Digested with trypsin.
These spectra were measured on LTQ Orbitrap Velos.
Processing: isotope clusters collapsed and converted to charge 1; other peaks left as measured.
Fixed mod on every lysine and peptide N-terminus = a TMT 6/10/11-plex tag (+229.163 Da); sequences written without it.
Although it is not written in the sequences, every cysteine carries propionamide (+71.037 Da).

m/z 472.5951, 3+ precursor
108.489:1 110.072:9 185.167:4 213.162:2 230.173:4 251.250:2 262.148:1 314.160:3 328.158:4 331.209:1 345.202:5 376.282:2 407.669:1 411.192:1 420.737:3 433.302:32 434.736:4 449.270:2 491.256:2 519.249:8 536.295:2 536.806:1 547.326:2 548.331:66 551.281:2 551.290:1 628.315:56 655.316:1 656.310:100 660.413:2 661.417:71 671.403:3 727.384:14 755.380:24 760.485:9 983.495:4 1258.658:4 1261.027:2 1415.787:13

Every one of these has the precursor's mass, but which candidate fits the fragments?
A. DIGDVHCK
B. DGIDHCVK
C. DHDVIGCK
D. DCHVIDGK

Candidate D: DCHVIDGK. Counting the matched b and y ions gives 3 for A, 3 for B, 3 for C and 13 for D.

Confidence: very strong, 99%
What each peak is:
110.072 imm H
185.167 int(VI-CO)
213.162 int(VI)
230.173 cleaved tag
331.209 y4^2
345.202 b1
376.282 y1
433.302 y2
434.736 b5^2
491.256 a2
519.249 b2
536.295 y7^2
548.331 y3
628.315 a3
656.310 b3
661.417 y4
727.384 a4
755.380 b4
760.485 y5
983.495 b6
1415.787 precursor